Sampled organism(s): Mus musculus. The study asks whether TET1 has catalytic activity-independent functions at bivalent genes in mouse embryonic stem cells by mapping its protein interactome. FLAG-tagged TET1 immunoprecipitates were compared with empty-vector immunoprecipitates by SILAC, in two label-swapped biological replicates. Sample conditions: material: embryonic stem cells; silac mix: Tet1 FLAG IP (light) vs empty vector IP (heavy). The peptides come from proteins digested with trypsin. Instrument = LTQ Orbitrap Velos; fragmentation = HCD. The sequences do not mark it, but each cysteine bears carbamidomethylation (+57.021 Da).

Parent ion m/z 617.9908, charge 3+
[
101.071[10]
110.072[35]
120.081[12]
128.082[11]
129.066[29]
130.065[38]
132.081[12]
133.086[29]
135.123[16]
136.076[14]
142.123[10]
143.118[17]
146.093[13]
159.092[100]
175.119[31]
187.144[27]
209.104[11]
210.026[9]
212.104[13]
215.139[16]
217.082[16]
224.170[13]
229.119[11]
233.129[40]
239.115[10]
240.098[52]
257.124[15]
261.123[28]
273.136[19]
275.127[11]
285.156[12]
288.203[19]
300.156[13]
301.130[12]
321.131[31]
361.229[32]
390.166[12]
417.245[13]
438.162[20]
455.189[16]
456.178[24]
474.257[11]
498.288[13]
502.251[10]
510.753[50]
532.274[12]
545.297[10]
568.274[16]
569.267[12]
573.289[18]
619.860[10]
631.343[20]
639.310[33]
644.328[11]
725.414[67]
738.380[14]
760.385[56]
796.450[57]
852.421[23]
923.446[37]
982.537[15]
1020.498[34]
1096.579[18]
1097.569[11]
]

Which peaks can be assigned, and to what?
101.071 a1, 110.072 imm(H), 129.066 internal-AG, 135.123 y1-H2O, 159.092 imm(W), 209.104 internal-HA, 217.082 internal-TD, 224.170 y2, 229.119 internal-DI, 239.115 b2-H2O, 240.098 b2-NH3, 257.124 b2, 273.136 internal-NW-CO, 275.127 internal-HH, 285.156 internal-AVN, 300.156 internal-DIA, 301.130 internal-NW, 361.229 y3, 455.189 b4-H2O, 498.288 y4, 568.274 b5-H2O, 639.310 b6-H2O, 725.414 y7, 738.380 b7-H2O, 796.450 y8, 852.421 b8-H2O, 982.537 y9, 1096.579 y10

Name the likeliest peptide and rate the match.
QQTDIAVNWAGGLHHAK[+6.0201], 99%

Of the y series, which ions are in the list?
y2, y3, y4, y7, y8, y9 and y10.

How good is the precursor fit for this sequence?
We calculate m/z 617.9900, so the error is +1.2 ppm.

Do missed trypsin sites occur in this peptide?
None present.

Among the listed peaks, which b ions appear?
b2.